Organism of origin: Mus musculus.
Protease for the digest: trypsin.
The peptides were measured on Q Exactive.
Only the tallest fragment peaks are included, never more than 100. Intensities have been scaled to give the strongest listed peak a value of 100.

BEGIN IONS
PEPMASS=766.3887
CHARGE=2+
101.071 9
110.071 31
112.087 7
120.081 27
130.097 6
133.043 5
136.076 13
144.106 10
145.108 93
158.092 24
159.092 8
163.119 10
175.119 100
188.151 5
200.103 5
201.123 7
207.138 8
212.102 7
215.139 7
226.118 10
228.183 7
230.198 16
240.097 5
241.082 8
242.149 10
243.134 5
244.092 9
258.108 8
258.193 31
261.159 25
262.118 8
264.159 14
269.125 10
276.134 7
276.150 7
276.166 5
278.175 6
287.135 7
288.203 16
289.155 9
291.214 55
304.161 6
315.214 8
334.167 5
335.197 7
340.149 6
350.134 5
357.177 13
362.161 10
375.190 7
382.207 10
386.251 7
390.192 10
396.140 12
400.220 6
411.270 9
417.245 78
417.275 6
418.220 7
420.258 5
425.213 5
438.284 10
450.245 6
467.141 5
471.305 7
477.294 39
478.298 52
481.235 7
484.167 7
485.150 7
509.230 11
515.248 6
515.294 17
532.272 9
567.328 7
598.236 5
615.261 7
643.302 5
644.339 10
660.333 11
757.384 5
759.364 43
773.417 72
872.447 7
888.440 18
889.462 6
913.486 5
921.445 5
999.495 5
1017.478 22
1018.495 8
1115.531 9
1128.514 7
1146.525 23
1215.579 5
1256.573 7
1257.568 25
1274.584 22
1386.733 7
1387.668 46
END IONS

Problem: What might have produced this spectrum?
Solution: {"[+144.1021]-LQEEDLQDLER": "confident"}

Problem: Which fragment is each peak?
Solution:
175.119 → y1
304.161 → y2
417.245 → y3
532.272 → y4
660.333 → y5
773.417 → y6
888.440 → y7
1017.478 → y8
1146.525 → y9
1274.584 → y10
258.193 → b1
386.251 → b2
515.294 → b3
644.339 → b4
759.364 → b5
872.447 → b6
1115.531 → b8
158.092 → y1-17
287.135 → y2-17
400.220 → y3-17
515.248 → y4-17
643.302 → y5-17
1128.514 → y9-18
1256.573 → y10-18
1257.568 → y10-17
230.198 → a1
757.384 → p-18^2
215.139 → int LE-28
240.097 → int QE-18
242.149 → int LQ
243.134 → int LE
244.092 → int QD
258.108 → int QE
357.177 → int DLQ
101.071 → imm(Q)
112.087 → imm(R-17)
145.108 → cleaved tag

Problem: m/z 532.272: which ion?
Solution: m/z 532.272, ion y4, the last 4 residues (DLER), charge 1+.

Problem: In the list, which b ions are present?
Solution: b1, b2, b3, b4, b5, b6 and b8.

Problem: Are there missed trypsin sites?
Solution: No missed sites.

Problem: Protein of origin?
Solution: Cilia- and flagella-associated protein 45 (Cfap45, Q9D9U9), residues 293 to 303.